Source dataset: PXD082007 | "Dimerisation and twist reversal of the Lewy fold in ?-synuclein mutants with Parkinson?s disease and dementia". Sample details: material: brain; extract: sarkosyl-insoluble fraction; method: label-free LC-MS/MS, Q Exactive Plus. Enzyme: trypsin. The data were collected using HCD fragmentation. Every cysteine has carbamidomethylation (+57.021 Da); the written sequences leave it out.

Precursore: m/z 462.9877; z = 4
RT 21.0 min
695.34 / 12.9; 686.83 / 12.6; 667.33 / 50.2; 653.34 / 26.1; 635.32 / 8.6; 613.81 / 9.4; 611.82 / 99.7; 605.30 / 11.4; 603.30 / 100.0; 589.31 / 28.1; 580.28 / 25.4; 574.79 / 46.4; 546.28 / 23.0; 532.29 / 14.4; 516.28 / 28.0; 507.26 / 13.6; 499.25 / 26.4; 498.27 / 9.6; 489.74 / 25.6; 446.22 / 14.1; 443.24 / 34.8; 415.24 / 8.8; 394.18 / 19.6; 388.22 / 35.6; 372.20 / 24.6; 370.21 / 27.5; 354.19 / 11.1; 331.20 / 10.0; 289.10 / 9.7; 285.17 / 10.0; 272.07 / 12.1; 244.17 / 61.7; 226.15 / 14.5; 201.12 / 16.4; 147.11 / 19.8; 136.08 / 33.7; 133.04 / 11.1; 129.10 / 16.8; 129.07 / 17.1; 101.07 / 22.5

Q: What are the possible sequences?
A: RQSAYERSLGGQQGSPK [99%]

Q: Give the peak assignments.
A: imm(Q) 101.07, y1-H2O 129.10, imm(Y) 136.08, y1 147.11, internal SL 201.12, y2-H2O 226.15, y2 244.17, b2 285.17, y3 331.20, b3-H2O 354.19, y4-H2O 370.21, b3 372.20, y4 388.22, a4 415.24, b4 443.24, b7 2+ 446.22, b8 2+ 489.74, y5-H2O 498.27, y5-NH3 499.25, y5 516.28, b9 2+ 546.28, b10 2+ 574.79, b11 2+ 603.30, y12-NH3 2+ 613.81, b12 2+ 667.33, y13-NH3 2+ 695.34

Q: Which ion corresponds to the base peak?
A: The identity of the m/z 603.30 peak is b11 2+: the first 11 residues (RQSAYERSLGG), charge 2+.

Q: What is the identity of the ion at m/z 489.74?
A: m/z 489.74 is labelled b8 2+, which refers to the first 8 residues (RQSAYERS), charge 2+.

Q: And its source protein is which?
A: IQ motif and SEC7 domain-containing protein 1 (IQSEC1, Q6DN90), residues 403 to 419.

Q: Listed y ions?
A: y1, y2, y3, y4 and y5.